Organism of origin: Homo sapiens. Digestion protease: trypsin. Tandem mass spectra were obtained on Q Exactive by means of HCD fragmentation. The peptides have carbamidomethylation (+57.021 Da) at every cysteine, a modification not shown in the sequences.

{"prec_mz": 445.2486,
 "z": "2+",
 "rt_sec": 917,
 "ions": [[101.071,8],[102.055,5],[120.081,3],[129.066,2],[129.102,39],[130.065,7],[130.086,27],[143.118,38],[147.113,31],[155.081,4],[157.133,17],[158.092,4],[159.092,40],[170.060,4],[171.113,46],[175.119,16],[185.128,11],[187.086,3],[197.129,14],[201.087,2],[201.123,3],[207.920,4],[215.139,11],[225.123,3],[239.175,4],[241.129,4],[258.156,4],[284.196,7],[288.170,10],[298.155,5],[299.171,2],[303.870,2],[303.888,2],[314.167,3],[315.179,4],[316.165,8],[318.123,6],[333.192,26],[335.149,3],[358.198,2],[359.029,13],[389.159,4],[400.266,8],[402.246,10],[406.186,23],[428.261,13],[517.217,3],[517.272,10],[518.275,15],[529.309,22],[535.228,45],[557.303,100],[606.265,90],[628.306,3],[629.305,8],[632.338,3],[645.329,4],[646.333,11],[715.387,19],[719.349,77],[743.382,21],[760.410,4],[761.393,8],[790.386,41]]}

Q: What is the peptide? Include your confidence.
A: TRGIEWK, probability 98%

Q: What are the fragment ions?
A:
102.055  immonium E
129.102  y1-H2O+
130.086  y1-NH3+
147.113  y1+
159.092  immonium W
241.129  b2-NH3+
258.156  b2+
315.179  b3+
316.165  y2-NH3+
333.192  y2+
400.266  a4+
428.261  b4+
529.309  a5+
557.303  b5+
632.338  y5+
715.387  a6+
743.382  b6+

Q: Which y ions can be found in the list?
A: y1, y2 and y5.

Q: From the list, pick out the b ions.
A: b2, b3, b4, b5 and b6.

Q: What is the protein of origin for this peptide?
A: Calpain-2 catalytic subunit (CAPN2, P17655), residues 70 to 76.

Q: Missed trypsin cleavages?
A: The sequence shows 1: after R2.